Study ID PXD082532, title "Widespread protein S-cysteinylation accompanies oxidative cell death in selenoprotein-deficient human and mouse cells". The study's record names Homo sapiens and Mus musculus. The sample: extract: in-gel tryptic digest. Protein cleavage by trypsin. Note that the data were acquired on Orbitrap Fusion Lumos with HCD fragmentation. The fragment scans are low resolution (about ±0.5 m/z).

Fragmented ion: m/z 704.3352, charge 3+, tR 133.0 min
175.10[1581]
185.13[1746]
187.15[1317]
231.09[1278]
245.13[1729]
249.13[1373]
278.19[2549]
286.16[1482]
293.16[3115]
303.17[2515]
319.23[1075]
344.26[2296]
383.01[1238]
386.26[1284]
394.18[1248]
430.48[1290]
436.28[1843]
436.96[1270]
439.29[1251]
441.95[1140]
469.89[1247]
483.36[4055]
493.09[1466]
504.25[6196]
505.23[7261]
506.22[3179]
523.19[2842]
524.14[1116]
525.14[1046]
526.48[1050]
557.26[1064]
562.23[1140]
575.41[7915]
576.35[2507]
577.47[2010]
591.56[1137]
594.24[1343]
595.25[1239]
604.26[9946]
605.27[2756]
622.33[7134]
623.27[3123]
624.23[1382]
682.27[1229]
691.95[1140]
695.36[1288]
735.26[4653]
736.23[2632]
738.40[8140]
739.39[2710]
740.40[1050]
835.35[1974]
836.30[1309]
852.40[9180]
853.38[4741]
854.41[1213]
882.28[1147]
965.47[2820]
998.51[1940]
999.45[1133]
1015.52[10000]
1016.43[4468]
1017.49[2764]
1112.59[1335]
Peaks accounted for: y1 at 175.10 | y2 at 303.17 | y4 at 504.25 | y5 at 575.41 | y6 at 738.40 | y7 at 852.40 | y8 at 1015.52 | b3 at 436.28 | b4 at 523.19 | b5 at 622.33 | b6 at 735.26 | y2-NH3 at 286.16 | y5-H2O at 557.26 | y7-NH3 at 835.35 | b4-H2O at 505.23 | b5-H2O at 604.26 | b8-H2O at 965.47 | b8-H2O 2+ at 483.36 | a2 at 293.16 | a5 at 594.24 | b4-H2O M+1 at 506.22 | b4 M+1 at 524.14 | y5 M+1 at 576.35 | b5-H2O M+1 at 605.27 | b5 M+1 at 623.27 | b6 M+1 at 736.23 | y6 M+1 at 739.39 | y7-NH3 M+1 at 836.30 | y7 M+1 at 853.38 | y8 M+1 at 1016.43
Best match: [Delta:H(2)C(2)]-FM[Oxidation]DSVIFTLYNYASNQR
Confidence: highly likely, 85%
Competing matches: other - less likely, 15%
Calculated monoisotopic mass: 2109.9830 Da
Precursor mass error: +0.4 ppm
Share of listed intensity explained: 72%
Bond coverage: 11 of 16
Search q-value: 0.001